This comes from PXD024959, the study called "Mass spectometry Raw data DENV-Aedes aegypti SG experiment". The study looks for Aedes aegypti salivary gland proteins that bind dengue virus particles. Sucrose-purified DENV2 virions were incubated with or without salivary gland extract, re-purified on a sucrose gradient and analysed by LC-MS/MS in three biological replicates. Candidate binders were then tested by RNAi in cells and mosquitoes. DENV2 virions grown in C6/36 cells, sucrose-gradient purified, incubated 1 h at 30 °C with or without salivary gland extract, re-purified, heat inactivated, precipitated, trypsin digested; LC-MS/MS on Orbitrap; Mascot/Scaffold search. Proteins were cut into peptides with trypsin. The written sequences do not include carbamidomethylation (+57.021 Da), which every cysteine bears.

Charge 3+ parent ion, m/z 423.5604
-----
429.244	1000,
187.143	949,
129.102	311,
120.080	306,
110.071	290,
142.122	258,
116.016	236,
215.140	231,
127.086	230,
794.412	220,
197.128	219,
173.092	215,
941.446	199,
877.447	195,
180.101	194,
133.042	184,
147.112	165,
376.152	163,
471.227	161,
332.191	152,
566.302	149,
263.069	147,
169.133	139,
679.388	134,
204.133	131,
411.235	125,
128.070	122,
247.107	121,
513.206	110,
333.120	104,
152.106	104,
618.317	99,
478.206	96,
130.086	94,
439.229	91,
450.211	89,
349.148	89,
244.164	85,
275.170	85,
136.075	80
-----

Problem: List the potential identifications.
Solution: LTIM[Oxidation]DLHPGAGK [99%]

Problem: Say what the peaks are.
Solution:
110.071 immonium H
129.102 y1-H2O
130.086 y1-NH3
147.112 y1
187.143 a2
197.128 b2-H2O
204.133 y2
215.140 b2
263.069 int M[Oxidation]D
275.170 y3
332.191 y4
376.152 int IM[Oxidation]D
429.244 y5
439.229 y9-CH4SO^2+
471.227 y9^2+
566.302 y6
679.388 y7
794.412 y8
877.447 y9-CH4SO
941.446 y9

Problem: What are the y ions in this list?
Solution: y1, y2, y3, y4, y5, y6, y7, y8 and y9.

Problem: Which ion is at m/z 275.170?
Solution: At m/z 275.170 the ion is y3, which denotes the last 3 residues (AGK), charge 1+.

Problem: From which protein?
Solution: Genome polyprotein (A0A1S6Q9R3, Dengue virus), residues 1663 to 1674; the same sequence is also encoded elsewhere (other genes: 328).